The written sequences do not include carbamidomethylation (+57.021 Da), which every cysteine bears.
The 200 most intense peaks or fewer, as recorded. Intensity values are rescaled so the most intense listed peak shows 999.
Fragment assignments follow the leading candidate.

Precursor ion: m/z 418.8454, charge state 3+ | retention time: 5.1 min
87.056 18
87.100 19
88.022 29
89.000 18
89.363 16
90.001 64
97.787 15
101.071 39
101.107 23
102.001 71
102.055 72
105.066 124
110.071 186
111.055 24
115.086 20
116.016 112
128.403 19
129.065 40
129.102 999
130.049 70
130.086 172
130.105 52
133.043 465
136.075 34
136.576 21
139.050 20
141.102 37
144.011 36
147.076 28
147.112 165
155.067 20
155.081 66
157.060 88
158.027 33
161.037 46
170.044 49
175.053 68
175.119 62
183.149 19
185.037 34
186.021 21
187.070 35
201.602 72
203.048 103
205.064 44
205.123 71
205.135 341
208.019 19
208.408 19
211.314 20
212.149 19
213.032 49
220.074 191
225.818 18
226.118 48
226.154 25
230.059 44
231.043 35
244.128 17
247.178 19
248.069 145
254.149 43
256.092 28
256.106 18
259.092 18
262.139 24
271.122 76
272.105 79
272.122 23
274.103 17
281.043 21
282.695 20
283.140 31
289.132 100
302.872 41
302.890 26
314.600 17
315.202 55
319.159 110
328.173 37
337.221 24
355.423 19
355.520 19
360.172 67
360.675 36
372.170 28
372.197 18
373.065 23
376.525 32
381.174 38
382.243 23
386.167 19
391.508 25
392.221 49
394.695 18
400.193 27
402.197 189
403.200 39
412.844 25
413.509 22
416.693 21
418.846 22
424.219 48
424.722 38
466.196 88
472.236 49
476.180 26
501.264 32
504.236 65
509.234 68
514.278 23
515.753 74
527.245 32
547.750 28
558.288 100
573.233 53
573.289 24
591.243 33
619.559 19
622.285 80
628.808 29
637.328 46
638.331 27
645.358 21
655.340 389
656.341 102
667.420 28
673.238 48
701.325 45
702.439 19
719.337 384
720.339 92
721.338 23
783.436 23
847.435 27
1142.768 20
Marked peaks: 101.107 Imm-K, 129.102 y1-H2O, 130.086 y1-NH3, 130.105 y1-H2O 13C, 133.043 a1, 147.112 y1, 220.074 a2, 230.059 b2-H2O, 244.128 y2-H2O, 248.069 b2, 254.149 internal-PGV, 262.139 y2, 319.159 y3, 328.173 y7-CH4SO²⁺, 360.172 y7²⁺, 360.675 y7²⁺ 13C, 382.243 internal-KPGV, 386.167 b7-H2O²⁺, 392.221 y8-CH4SO²⁺, 402.197 y4-CH4SO, 403.200 y4-CH4SO 13C, 412.844 precursor-H2O³⁺, 418.846 precursor³⁺, 424.219 y8²⁺, 424.722 y8²⁺ 13C, 466.196 y4, 472.236 y9-CH4SO²⁺, 501.264 y5-CH4SO, 504.236 y9²⁺, 515.753 y10-CH4SO²⁺, 547.750 y10²⁺, 558.288 y6-CH4SO, 573.233 internal-PGVM(ox)GD, 622.285 y6, 655.340 y7-CH4SO, 656.341 y7-CH4SO 13C, 673.238 b6-NH3, 701.325 y7-H2O, 719.337 y7, 720.339 y7 13C, 721.338 y7 13C2, 783.436 y8-CH4SO, 847.435 y8
Best candidate: CSCKPGVM(ox)GDK
Probability: 99%
PTMs: oxidation on M8; Formula: C48H83N15O18S3; Theoretical neutral mass: 1253.5203 Da; Explained intensity: 55%; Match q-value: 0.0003; Source protein: Laminin subunit gamma-1 (Lamc1, P02468); Location: 414-424

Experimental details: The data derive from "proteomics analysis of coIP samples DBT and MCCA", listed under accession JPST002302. The sample derives from Mus musculus. Experimental condition: genotype: wild type; treatment: anti-MCCA antibody pull-down. The digesting enzyme was trypsin. MS/MS on Q Exactive, fragmentation by HCD.